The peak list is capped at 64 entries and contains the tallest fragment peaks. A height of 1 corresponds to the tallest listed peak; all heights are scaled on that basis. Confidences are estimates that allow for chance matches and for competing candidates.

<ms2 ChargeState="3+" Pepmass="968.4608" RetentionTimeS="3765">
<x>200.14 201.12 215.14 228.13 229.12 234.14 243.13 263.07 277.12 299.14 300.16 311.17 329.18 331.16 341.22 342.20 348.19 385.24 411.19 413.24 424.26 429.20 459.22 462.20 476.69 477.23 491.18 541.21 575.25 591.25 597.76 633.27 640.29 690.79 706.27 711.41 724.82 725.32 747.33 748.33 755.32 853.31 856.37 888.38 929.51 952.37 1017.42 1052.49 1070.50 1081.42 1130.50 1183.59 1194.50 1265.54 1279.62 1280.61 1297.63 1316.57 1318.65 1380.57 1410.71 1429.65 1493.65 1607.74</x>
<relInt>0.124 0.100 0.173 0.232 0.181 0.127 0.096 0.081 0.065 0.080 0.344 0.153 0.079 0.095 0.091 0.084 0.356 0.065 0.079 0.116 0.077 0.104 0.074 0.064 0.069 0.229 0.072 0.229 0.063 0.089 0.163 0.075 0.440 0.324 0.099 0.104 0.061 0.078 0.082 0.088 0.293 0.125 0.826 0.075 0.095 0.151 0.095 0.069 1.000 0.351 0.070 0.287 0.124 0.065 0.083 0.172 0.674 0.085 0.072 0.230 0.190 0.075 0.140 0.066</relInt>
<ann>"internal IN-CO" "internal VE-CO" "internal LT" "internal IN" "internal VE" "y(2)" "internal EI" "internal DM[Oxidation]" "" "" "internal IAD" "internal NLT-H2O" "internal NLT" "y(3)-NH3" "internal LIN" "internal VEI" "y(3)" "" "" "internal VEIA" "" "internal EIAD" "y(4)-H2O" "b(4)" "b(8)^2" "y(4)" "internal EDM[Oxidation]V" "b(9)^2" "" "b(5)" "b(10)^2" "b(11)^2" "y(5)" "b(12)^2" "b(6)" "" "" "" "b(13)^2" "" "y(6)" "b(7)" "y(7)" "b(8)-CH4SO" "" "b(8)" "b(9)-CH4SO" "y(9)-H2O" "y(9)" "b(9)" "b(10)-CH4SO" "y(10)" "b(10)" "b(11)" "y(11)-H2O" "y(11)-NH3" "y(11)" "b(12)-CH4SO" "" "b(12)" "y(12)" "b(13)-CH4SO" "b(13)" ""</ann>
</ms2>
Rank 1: GM[Oxidation]KEEDM[Oxidation]VEIADLINLTITDYENSK (confidence 99%)
PTMs: oxidation on M2 and oxidation on M7 | Chemical formula: C122H199N29O48S2 | Theoretical neutral mass: 2902.3464 Da | Error: +4.9 ppm | Explained intensity: 91% | Bonds covered: 19 of 24 | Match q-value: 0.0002

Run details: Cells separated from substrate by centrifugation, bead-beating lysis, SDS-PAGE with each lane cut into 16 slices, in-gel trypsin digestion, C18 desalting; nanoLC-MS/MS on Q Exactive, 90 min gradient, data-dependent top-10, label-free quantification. Proteolysis: trypsin. Setup: Q Exactive, HCD.